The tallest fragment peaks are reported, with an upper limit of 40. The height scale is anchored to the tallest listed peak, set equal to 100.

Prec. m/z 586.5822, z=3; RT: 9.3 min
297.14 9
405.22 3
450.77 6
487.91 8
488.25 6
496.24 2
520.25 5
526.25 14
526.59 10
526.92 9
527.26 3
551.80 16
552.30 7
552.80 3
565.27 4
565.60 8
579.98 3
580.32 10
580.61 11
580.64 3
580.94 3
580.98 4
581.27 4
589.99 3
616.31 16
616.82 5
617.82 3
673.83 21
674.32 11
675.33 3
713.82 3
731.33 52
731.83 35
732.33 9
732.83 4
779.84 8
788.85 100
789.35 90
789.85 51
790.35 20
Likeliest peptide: NRRKVMDSDEDDDY
Confidence in the match: 0.90
Close rivals: nothing close
Elemental formula: C69H108N22O30S; Calculated mass: 1756.7322 Da; Error: -4.2 ppm; Share of listed intensity explained: 43%; Bond coverage: 6 of 13; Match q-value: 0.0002; Source protein: Programmed cell death protein 5 (PDCD5, O14737); Position in protein: 112-125; Neutral mass: 1756.725 Da; Residues whose order the peaks leave open: N1-D7, S8-D9
Interpreted peaks:
| m/z | ion |
|---|---|
| 297.14 | y2 |
| 450.77 | b7^2+ |
| 526.25 | b13^3+ |
| 551.80 | b9^2+ |
| 580.61 | p-H2O^3+ |
| 616.31 | b10^2+ |
| 673.83 | b11^2+ |
| 731.33 | b12^2+ |
| 779.84 | b13-H2O^2+ |
| 788.85 | b13^2+ |

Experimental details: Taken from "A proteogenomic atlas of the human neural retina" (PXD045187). Organism(s): Homo sapiens. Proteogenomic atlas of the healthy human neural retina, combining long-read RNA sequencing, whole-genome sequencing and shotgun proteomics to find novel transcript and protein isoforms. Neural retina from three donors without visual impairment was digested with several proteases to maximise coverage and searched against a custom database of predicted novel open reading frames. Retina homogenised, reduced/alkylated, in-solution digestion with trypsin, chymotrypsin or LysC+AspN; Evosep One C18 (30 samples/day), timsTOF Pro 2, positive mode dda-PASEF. Conditions of this sample: material: neural retina; clinical group: healthy (no visual impairment). Digestion of the proteins employed chymotrypsin. Which instrument? timsTOF Pro 2. Fragments were measured at unit resolution, so match them within 0.5 m/z.